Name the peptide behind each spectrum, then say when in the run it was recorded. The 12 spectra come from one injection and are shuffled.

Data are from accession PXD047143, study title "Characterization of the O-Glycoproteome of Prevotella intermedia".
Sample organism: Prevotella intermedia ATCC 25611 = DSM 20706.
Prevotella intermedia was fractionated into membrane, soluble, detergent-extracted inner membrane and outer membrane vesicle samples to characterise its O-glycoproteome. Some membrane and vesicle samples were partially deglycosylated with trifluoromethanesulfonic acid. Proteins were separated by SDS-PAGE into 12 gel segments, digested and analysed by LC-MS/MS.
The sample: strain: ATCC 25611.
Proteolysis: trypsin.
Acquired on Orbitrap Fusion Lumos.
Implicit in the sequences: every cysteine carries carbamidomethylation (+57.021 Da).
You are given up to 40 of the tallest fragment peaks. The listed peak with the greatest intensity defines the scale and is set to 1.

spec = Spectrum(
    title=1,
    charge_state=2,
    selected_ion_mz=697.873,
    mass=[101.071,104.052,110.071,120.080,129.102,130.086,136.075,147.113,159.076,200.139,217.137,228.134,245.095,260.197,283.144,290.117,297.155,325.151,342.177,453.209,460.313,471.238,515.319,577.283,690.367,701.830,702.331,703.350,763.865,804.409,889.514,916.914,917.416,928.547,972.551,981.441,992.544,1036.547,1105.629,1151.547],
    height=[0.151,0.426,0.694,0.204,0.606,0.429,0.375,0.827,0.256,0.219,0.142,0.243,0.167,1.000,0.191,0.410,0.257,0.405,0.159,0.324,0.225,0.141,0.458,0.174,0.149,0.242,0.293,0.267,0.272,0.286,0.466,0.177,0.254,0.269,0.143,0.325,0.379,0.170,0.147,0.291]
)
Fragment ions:
mz,ion
147.113,y1
260.197,y2
460.313,y4
992.544,y9
1105.629,y10
159.076,b2
290.117,b3
129.102,y1-H2O
130.086,y1-NH3
928.547,y9-CH4SO
917.416,b9-H2O
104.052,M immonium
Ranked matches:
1. SAMLSNM[Oxidation]AISLIK - 0.99
RT (min): 42.8

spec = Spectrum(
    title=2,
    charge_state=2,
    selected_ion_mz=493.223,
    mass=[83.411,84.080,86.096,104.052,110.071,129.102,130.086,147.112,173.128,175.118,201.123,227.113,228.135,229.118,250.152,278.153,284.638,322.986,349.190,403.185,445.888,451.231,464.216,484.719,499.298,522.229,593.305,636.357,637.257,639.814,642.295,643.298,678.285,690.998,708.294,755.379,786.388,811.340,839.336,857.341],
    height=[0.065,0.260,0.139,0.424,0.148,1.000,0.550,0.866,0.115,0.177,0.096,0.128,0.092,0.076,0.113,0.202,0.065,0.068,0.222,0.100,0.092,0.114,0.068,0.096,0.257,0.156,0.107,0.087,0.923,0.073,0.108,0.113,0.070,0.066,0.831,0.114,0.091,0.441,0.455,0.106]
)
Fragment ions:
mz,ion
147.112,y1
278.153,y2
349.190,y3
464.216,y4
522.229,b4
637.257,b5
708.294,b6
839.336,b7
129.102,y1-H2O
130.086,y1-NH3
227.113,b2-NH3
811.340,a7
84.080,K-NH3 immonium
104.052,M immonium
Ranked matches:
1. SRYDDAMK - 0.99
RT (min): 19.8

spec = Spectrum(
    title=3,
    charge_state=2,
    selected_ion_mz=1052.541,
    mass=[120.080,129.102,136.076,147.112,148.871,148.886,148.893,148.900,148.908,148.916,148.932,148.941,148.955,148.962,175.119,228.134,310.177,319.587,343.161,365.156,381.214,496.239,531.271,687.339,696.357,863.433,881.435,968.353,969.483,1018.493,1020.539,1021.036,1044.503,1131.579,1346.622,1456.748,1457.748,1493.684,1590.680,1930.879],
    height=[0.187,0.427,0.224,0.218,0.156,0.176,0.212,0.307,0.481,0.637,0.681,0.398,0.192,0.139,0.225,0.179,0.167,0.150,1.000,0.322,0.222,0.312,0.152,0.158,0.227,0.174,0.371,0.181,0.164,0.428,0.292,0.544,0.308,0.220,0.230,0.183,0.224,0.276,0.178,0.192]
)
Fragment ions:
mz,ion
147.112,y1
310.177,y2
381.214,y3
496.239,y4
696.357,y6
881.435,y8
1018.493,y9
1131.579,y10
228.134,b2
343.161,b3
129.102,y1-H2O
863.433,y8-H2O
1456.748,y13-CH4SO
1020.539,prec-CH4SO 2+
136.076,Y immonium
1021.036,prec-CH4SO 2+ M+1
1457.748,y13-CH4SO M+1
Ranked matches:
1. LNDLKM[Oxidation]ELLHNASIDAYK - 0.99
RT (min): 37.6

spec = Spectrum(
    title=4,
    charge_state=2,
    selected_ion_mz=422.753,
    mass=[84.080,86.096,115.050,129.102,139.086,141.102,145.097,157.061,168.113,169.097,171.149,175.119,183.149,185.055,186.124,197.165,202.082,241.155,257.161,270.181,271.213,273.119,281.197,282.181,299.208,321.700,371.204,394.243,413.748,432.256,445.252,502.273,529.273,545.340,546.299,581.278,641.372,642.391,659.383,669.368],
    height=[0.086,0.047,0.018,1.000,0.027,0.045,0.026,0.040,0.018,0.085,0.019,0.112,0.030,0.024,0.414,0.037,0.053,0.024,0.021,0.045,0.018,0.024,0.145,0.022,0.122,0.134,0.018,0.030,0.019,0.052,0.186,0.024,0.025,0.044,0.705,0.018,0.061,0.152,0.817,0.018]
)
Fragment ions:
mz,ion
175.119,y1
445.252,y4
546.299,y5
659.383,y6
394.243,y7 2+
186.124,b2
299.208,b3
257.161,y2-NH3
371.204,y3-NH3
529.273,y5-NH3
641.372,y6-H2O
168.113,b2-H2O
169.097,b2-NH3
281.197,b3-H2O
282.181,b3-NH3
271.213,a3
413.748,prec-H2O 2+
273.119,int TGN
84.080,K-NH3 immonium
86.096,L/I immonium
Ranked matches:
1. GKLTGNVR - 0.99
RT (min): 18.1

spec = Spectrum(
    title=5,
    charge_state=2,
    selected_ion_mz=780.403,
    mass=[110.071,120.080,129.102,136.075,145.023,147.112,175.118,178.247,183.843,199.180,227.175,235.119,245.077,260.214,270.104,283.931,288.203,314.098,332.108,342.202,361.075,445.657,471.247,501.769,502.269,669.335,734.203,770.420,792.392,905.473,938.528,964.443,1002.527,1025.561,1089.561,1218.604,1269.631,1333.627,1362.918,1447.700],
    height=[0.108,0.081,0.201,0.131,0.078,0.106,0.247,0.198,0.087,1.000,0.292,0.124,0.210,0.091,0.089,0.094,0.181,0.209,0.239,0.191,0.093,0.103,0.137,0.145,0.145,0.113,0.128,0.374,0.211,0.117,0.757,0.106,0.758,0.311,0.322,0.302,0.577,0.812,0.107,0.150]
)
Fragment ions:
mz,ion
175.118,y1
288.203,y2
792.392,y6
905.473,y7
1002.527,y8
501.769,y8 2+
1089.561,y9
1218.604,y10
1333.627,y11
227.175,b2
342.202,b3
471.247,b4
938.528,y8-CH4SO
1025.561,y9-CH4SO
1269.631,y11-CH4SO
199.180,a2
245.077,int DE
314.098,int DES-H2O
332.108,int DES
502.269,y8 2+ M+1
Ranked matches:
1. IIDESPLEM[Oxidation]VEIR - 0.99
RT (min): 44.0

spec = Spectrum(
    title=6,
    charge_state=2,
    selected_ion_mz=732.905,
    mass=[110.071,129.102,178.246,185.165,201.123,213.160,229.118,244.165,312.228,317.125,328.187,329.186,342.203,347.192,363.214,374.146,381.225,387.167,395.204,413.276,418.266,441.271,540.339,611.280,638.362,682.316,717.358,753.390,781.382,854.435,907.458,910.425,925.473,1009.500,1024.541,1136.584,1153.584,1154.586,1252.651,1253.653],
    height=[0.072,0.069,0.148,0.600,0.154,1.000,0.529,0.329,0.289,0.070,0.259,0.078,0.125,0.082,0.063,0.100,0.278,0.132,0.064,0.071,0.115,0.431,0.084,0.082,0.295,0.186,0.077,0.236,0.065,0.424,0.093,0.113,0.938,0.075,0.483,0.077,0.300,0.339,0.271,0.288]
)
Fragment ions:
mz,ion
244.165,y2
381.225,y3
638.362,y6
753.390,y7
854.435,y8
925.473,y9
1024.541,y10
1153.584,y11
1252.651,y12
213.160,b2
312.228,b3
441.271,b4
540.339,b5
129.102,y1-H2O
363.214,y3-H2O
907.458,y9-H2O
185.165,a2
413.276,a4
201.123,int SI
229.118,int VE
328.187,int VVE
395.204,int GSIH
110.071,H immonium
1154.586,y11 M+1
1253.653,y12 M+1
Ranked matches:
1. LVVEVATDGSIHPK - 0.99
RT (min): 32.9

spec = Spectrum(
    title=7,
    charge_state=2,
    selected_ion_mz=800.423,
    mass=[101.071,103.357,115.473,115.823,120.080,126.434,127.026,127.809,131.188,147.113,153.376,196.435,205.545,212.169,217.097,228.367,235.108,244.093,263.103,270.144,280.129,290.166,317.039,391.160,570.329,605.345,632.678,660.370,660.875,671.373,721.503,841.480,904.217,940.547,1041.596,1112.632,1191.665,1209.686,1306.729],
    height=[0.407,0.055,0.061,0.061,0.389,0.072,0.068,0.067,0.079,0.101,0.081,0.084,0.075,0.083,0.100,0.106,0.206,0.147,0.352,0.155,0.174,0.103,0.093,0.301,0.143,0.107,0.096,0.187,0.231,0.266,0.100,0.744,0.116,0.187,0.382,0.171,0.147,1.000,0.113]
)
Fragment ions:
mz,ion
147.113,y1
570.329,y4
671.373,y5
841.480,y7
940.547,y8
1041.596,y9
1112.632,y10
1209.686,y11
605.345,y11 2+
263.103,b2
391.160,b3
1191.665,y11-H2O
660.370,y12-H2O 2+
235.108,a2
244.093,int DQ
270.144,int PAT
101.071,Q immonium
120.080,F immonium
660.875,y12-H2O 2+ M+1
Ranked matches:
1. FDQPATVGITYFLK - 0.99
RT (min): 51.1

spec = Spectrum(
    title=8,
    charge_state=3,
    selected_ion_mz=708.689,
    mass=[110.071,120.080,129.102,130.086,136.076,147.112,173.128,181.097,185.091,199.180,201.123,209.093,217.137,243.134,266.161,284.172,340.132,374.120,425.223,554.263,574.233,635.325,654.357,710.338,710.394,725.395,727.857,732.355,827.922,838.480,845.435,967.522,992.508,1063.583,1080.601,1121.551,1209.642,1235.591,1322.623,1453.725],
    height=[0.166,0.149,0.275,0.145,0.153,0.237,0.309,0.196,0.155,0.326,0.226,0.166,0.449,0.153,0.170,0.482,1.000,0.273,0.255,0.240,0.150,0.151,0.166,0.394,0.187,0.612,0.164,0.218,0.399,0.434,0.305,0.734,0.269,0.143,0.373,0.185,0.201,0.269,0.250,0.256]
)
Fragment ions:
mz,ion
147.112,y1
284.172,y2
654.357,y5
725.395,y6
838.480,y7
967.522,y8
1080.601,y9
1209.642,y10
1453.725,y12
129.102,y1-H2O
130.086,y1-NH3
266.161,y2-H2O
1063.583,y9-NH3
209.093,b2-H2O
340.132,b3-H2O
554.263,b5-H2O
173.128,int TV-CO
201.123,int TV
243.134,int EI
374.120,int DEE
110.071,H immonium
Ranked matches:
1. EPMITVDEEIELAQEIHK - 0.99
RT (min): 47.0

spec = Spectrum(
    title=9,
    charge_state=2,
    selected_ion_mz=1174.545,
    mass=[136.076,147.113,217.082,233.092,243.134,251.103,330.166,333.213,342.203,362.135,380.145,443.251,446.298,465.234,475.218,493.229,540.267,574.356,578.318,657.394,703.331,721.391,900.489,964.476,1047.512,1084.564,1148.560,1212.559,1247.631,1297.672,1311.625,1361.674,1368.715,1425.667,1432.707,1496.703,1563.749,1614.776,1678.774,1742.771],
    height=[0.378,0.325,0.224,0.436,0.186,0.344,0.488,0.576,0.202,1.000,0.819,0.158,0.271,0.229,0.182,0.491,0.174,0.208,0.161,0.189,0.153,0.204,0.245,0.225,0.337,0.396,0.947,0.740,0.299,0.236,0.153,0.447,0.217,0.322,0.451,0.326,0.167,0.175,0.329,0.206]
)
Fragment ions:
mz,ion
147.113,y1
333.213,y3
446.298,y4
574.356,y5
721.391,y6
964.476,y8
1212.559,y10
1311.625,y11
1425.667,y12
1496.703,y13
1742.771,y15
251.103,b2
380.145,b3
493.229,b4
657.394,y6-CH4SO
1047.512,y9-CH4SO
1148.560,y10-CH4SO
1247.631,y11-CH4SO
1361.674,y12-CH4SO
1432.707,y13-CH4SO
1563.749,y14-CH4SO
1678.774,y15-CH4SO
233.092,b2-H2O
362.135,b3-H2O
475.218,b4-H2O
703.331,b6-H2O
465.234,a4
217.082,int SE
243.134,int EL
330.166,int SEL
342.203,int LLD
443.251,int SELL
136.076,Y immonium
Ranked matches:
1. YSELLDMANVTM[Oxidation]NEM[Oxidation]QLSVK - 0.99
RT (min): 47.7

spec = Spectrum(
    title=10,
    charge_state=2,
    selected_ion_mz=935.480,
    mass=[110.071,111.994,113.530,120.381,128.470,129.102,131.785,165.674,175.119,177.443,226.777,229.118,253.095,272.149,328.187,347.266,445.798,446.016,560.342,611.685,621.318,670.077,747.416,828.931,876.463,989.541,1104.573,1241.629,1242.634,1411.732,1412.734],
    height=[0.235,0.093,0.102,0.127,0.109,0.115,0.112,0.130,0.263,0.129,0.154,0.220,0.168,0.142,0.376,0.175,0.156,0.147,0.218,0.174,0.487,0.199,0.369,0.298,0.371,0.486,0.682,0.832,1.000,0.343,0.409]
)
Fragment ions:
mz,ion
175.119,y1
747.416,y6
876.463,y7
989.541,y8
1104.573,y9
1241.629,y10
621.318,y10 2+
1411.732,y12
328.187,b3
229.118,int DL
253.095,int HD
110.071,H immonium
1242.634,y10 M+1
1412.734,y12 M+1
Ranked matches:
1. VDLMGIHDIETMNLIR - 0.99
RT (min): 50.3

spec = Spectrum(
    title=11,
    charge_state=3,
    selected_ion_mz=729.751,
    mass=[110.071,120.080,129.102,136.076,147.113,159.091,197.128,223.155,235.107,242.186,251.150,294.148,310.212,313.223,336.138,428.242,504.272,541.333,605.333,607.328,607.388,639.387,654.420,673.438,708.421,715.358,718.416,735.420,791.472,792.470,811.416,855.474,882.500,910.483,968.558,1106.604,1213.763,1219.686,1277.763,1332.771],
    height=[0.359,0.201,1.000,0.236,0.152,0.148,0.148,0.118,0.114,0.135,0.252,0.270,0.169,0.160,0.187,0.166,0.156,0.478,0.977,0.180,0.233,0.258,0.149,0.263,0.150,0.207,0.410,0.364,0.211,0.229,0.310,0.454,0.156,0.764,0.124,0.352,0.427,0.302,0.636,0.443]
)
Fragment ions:
mz,ion
147.113,y1
294.148,y2
605.333,y5
718.416,y6
855.474,y7
428.242,y7 2+
968.558,y8
1277.763,y11
639.387,y11 2+
242.186,b2
313.223,b3
607.328,b5
811.416,b7
910.483,b8
504.272,b9 2+
1106.604,b10
1219.686,b11
1332.771,b12
735.420,b13 2+
129.102,y1-H2O
541.333,y5-CH4SO
654.420,y6-CH4SO
791.472,y7-CH4SO
1213.763,y11-CH4SO
607.388,y11-CH4SO 2+
882.500,b16-NH3 2+
708.421,prec-CH4SO 3+
197.128,int VP
223.155,int LH-CO
235.107,int AY
251.150,int LH
310.212,int PVL
336.138,int MGF
673.438,int PVLLHL
110.071,H immonium
120.080,F immonium
136.076,Y immonium
Ranked matches:
1. KLAYMGFVPVLLHLPTIM[Oxidation]K - 0.99
RT (min): 51.1

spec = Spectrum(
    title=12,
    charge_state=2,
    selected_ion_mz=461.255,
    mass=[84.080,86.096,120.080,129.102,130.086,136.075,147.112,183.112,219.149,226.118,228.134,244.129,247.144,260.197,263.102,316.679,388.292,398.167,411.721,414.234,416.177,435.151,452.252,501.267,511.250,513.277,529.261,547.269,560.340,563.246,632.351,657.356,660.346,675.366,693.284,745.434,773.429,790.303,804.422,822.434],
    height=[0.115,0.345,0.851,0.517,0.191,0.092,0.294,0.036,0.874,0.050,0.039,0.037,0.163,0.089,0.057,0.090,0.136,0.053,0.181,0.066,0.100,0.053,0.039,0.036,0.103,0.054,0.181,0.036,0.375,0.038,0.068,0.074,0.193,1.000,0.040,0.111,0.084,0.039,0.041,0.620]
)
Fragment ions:
mz,ion
147.112,y1
260.197,y2
388.292,y3
560.340,y5
675.366,y6
822.434,y7
411.721,y7 2+
247.144,b2
129.102,y1-H2O
130.086,y1-NH3
657.356,y6-H2O
804.422,y7-H2O
219.149,a2
452.252,prec-H2O 2+
244.129,int DK
263.102,int FD
414.234,int GDKL
416.177,int DGDK
435.151,int FDGD
84.080,K-NH3 immonium
86.096,L/I immonium
120.080,F immonium
Ranked matches:
1. VFDGDKLK - 0.99
RT (min): 23.7